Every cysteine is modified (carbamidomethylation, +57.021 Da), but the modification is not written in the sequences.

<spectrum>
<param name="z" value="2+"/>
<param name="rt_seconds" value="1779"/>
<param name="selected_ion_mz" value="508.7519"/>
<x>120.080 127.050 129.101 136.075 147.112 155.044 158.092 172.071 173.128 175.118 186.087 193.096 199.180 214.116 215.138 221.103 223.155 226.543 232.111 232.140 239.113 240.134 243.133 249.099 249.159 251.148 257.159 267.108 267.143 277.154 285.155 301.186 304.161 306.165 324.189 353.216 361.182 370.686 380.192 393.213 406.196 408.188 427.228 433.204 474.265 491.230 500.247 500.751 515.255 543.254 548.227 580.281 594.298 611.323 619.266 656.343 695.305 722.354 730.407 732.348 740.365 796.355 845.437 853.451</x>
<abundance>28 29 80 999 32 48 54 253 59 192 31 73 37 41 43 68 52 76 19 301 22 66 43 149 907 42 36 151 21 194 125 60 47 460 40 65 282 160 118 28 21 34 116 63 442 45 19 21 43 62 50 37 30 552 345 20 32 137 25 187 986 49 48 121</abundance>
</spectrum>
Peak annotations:
175.118: y_1 +R
304.161: y_2 +E
433.204: y_3 +E
548.227: y_4 +D
619.266: y_5 +A
732.348: y_6 +I
845.437: y_7 +L
172.071: b_2 +GN
285.155: b_3 +L
158.092: y_1-NH3
155.044: b_2-NH3
267.143: b_3-H2O
257.159: a_3
Candidate: GNLIADEER
Certainty: near certain
Modifications: none; Molecular formula: C41H69N13O17; Calculated mass: 1015.4934 Da; Share of listed intensity explained: 16%; Bonds covered: 7 of 8; Taxon: Fervidobacterium pennivorans; Precursor neutral mass: 1015.489 Da

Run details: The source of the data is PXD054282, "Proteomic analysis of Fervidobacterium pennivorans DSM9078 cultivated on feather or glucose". The sample was prepared from Fervidobacterium pennivorans DSM 9078. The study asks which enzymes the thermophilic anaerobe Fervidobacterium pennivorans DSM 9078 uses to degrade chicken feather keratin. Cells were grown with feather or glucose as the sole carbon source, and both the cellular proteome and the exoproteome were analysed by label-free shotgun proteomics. Sample conditions: strain: DSM 9078; genome: CP003260. The digest was prepared with trypsin. Analysis was carried out on Orbitrap Exploris 480.